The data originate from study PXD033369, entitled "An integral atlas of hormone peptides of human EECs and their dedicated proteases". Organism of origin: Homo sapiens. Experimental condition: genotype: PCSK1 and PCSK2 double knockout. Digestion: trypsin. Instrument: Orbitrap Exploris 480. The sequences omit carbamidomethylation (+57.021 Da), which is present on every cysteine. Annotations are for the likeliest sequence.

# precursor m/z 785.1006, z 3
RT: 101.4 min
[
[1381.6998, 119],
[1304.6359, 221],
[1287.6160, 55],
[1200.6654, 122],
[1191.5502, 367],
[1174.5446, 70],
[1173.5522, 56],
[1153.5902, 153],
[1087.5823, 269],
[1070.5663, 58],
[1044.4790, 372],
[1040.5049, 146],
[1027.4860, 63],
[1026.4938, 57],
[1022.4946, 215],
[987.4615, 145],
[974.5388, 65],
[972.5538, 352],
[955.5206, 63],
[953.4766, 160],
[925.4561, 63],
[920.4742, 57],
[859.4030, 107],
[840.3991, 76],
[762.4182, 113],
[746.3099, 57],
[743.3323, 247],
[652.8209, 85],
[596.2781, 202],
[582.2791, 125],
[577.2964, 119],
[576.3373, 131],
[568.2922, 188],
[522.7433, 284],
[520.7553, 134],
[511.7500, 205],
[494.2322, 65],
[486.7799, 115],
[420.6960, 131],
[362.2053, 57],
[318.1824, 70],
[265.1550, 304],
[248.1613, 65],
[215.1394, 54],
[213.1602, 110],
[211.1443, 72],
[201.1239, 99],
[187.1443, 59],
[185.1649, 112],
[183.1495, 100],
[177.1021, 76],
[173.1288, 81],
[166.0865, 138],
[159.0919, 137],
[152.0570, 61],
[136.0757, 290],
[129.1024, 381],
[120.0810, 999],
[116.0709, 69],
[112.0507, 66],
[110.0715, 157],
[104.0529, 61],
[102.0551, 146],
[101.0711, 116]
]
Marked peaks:
y2+: 248.1613
y3+: 362.2053
y5+: 576.3373
y6+: 762.4182
y8+: 972.5538
y8++: 486.7799
y9+: 1087.5823
y10+: 1200.6654
b7+: 743.3323
b8++: 420.6960
b9+: 953.4766
b10+: 1040.5049
b10++: 520.7553
b11+: 1153.5902
b11++: 577.2964
b13+: 1381.6998
y1-H2O+: 102.0551
y2-NH3++: 116.0709
y8-NH3+: 955.5206
b10-H2O+: 1022.4946
b10-H2O++: 511.7500
b11-H2O++: 568.2922
imm. W: 159.0919
Candidate: ATRPSDDPLSLLDPLWTLNKT (0.90)
Modifications: none
Molecular formula: C105H169N27O34
Error: +20.1 ppm
Intensity explained: 36%
Protein's organism: Homo sapiens
Precursor neutral mass: 2352.280 Da